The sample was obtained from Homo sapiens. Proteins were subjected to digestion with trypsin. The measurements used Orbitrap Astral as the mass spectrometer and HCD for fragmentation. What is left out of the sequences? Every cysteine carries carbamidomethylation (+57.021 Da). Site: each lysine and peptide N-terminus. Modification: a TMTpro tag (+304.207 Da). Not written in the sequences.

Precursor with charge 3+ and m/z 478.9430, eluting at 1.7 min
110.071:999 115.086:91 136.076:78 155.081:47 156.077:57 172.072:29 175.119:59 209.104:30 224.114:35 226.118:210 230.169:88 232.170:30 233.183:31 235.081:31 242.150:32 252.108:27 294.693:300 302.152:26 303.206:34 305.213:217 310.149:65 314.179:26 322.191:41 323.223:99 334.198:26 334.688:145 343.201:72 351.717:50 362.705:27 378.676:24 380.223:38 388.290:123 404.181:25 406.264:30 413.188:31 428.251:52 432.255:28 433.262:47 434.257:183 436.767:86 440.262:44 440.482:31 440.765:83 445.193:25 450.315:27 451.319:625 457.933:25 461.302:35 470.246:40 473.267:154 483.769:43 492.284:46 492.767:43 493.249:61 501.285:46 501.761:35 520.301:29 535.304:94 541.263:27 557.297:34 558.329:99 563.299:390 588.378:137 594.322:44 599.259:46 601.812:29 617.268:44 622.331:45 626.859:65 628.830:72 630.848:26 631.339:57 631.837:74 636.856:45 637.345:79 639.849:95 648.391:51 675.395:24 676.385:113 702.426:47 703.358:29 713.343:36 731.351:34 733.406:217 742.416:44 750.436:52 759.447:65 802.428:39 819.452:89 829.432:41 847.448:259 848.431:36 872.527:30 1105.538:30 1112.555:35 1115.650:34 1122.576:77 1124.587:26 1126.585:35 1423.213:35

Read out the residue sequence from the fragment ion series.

From precursor m/z 478.9430 and charge 3+, the neutral mass comes to 1433.807 Da.

y series, reading in from the C-terminus, initial value water plus a proton (19.018):
y1 451.319: +432.301 = K(+304.21)
y2 588.378: +137.059 = H
y3 702.426: +114.048 = N
y4 759.447: +57.021 = G
y5 872.527: +113.080 = L/I
Gap between the last y ion and the whole peptide (MH+): 562.29 = possibly E + E, after taking off the terminal +304.21

b ladder (N-terminus first), start = proton (1.007):
b1 434.257: +433.250 = E with the terminal +304.21
b2 563.299: +129.042 = E
b3 676.385: +113.086 = L/I
b4 733.406: +57.021 = G
b5 847.448: +114.042 = N
Between the last b ion and the whole peptide (MH+ - H2O): 569.36 = perhaps H + K(+304.21) (order unknown)

The matched peptide is EELGNHK, calculated mass 1433.812 Da. Caveat: nothing in these steps tells L from I.

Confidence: 0.99
Fragment assignments:
110.071 immonium H
172.072 internal GN
224.114 internal NH-CO
252.108 internal NH
294.693 y2++
305.213 intact tag
343.201 y3-NH3++
351.717 y3++
380.223 y4++
406.264 a1+
428.251 y5-NH3++
434.257 b1+
436.767 y5++
451.319 y1+
473.267 precursor-NH3+++
492.284 y6-H2O++
501.285 y6++
535.304 a2+
563.299 b2+
588.378 y2+
648.391 a3+
676.385 b3+
702.426 y3+
733.406 b4+
742.416 y4-NH3+
759.447 y4+
819.452 a5+
829.432 b5-H2O+
847.448 b5+
872.527 y5+